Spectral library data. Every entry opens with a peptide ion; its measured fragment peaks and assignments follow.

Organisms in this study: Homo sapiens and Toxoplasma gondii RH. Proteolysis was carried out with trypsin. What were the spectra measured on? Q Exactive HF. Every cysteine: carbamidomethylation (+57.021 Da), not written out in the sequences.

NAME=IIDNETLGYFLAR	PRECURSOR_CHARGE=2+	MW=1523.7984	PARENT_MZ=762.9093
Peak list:
peak 199.181 I=47 a(2)
peak 227.175 I=11 b(2)
peak 342.205 I=11 b(3)
peak 359.121 I=15 internal-DNE
peak 359.241 I=12 y(3)
peak 442.155 I=16
peak 458.187 I=11
peak 472.205 I=11 internal-IDNE
peak 504.320 I=11
peak 506.311 I=38 y(4)
peak 538.217 I=16
peak 555.242 I=20
peak 645.263 I=13
peak 651.302 I=16
peak 669.379 I=43 y(5)
peak 726.395 I=352 y(6)
peak 824.413 I=19
peak 839.479 I=280 y(7)
peak 846.481 I=14
peak 873.428 I=13
peak 940.529 I=479 y(8)
peak 961.503 I=75
peak 995.502 I=21
peak 1023.528 I=16
peak 1051.552 I=59 y(9)-H2O
peak 1069.568 I=165 y(9)
peak 1109.538 I=43
peak 1166.578 I=66 b(10)
peak 1183.615 I=346 y(10)
peak 1281.613 I=195 y(11)-NH3
peak 1298.641 I=1000 y(11)
peak 1309.601 I=52
peak 1411.724 I=89 y(12)
peak 1422.682 I=46
Chance of being right: 0.99

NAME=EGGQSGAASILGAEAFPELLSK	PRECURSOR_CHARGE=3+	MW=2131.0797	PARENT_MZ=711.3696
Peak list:
peak 110.072 I=33
peak 120.081 I=110 imm. F
peak 129.103 I=75 y(1)-H2O
peak 136.076 I=112
peak 147.113 I=40 y(1)
peak 175.120 I=43
peak 191.118 I=58 internal-AF-CO
peak 219.114 I=35 internal-AF
peak 234.145 I=33 y(2)
peak 242.151 I=41 internal-LGA
peak 340.187 I=131 internal-PEL
peak 345.141 I=45
peak 347.228 I=36 y(3)
peak 354.140 I=37 b(4)-H2O
peak 372.191 I=35
peak 453.271 I=76 internal-PELL
peak 460.312 I=63 y(4)
peak 480.182 I=52
peak 487.250 I=54
peak 498.268 I=57
peak 502.300 I=46
peak 558.287 I=40
peak 564.352 I=42
peak 569.231 I=88 b(7)-H2O
peak 572.345 I=34
peak 587.245 I=54 b(7)
peak 634.271 I=39
peak 640.266 I=71 b(8)-H2O
peak 645.335 I=68
peak 656.261 I=45
peak 658.283 I=56 b(8)
peak 658.865 I=35
peak 663.419 I=56
peak 671.377 I=88
peak 686.410 I=1000 y(6)
peak 690.838 I=52
peak 693.327 I=45
peak 719.358 I=47
peak 727.296 I=351 b(9)-H2O
peak 743.448 I=51
peak 745.314 I=142 b(9)
peak 753.527 I=229
peak 769.332 I=52
peak 771.880 I=48
peak 781.403 I=53
peak 794.456 I=186
peak 808.409 I=56
peak 814.477 I=96
peak 822.376 I=100
peak 831.414 I=96
peak 833.476 I=652 y(7)
peak 840.392 I=300 b(10)-H2O
peak 855.957 I=175
peak 858.398 I=236 b(10)
peak 882.570 I=85
peak 904.516 I=548 y(8)
peak 912.480 I=80
peak 930.488 I=114
peak 957.514 I=230
peak 1010.502 I=96 b(12)-H2O
peak 1033.556 I=351 y(9)
peak 1072.551 I=628
peak 1104.584 I=205 y(10)
peak 1161.610 I=618 y(11)
Chance of being right: 0.99